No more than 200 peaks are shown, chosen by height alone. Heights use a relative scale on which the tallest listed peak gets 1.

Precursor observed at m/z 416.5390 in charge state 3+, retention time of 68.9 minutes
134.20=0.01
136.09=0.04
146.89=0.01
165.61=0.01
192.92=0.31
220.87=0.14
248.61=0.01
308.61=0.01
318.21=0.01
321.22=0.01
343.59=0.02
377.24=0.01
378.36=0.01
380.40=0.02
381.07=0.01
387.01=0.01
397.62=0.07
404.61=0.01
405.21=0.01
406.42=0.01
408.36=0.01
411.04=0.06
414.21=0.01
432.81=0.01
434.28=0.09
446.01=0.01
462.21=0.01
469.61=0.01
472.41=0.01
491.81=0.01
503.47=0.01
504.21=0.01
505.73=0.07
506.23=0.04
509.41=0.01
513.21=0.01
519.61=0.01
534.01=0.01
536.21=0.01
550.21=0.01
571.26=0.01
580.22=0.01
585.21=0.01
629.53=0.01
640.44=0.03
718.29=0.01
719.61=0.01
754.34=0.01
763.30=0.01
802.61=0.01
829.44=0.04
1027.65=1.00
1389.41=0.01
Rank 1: GYC(cam)NLHGLWK (0.99)
Modifications: carbamidomethylation on C3; Molecular formula: C57H82N16O14S; Share of listed intensity explained: 75%; Source protein: Desulfoferrodoxin (dfx, A0A975BW55); Protein positions: 114-123; Neutral mass: 1246.595 Da
Peak labels:
y8+ 1027.65
a2+ 192.92
b2+ 220.87
y7++ 434.28
y9+++ 397.62
Imm-Y 136.09
y5+ 640.44
y8+++ 343.59

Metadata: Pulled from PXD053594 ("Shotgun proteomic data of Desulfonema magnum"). Source organism: Desulfonema magnum str. Montpellier. enzyme=trypsin. Mass spectrometer used: Bruker Daltonics amaZon series. Fragment m/z values are accurate only to about 0.5.